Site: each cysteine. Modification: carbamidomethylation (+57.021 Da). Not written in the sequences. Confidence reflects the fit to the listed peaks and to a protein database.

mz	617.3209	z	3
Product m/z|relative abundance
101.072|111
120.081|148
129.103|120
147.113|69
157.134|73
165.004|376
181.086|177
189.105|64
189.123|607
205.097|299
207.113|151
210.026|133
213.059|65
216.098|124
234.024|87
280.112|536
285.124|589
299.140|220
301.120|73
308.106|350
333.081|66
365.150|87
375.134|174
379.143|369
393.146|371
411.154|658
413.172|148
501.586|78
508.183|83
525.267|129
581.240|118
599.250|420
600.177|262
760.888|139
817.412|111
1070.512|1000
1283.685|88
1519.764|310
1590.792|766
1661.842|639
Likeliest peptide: CFAEEGKKLVAASQAALG, probability 0.90
PTMs: only the fixed ones | Monoisotopic mass: 1848.9404 Da | Share of listed intensity explained: 38% | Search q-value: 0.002 | Protein's organism: Homo sapiens | Observed mass: 1848.941 Da
Assignments:
101.072 → immonium Q
120.081 → immonium F
189.123 → y2
280.112 → a2
308.106 → b2
379.143 → b3
508.183 → b4
1519.764 → b14
1590.792 → b15
1661.842 → b16

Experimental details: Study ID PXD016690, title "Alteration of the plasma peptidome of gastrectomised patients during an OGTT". Sample organism: Homo sapiens. Undigested sample; no protease applied. Measured on Q Exactive.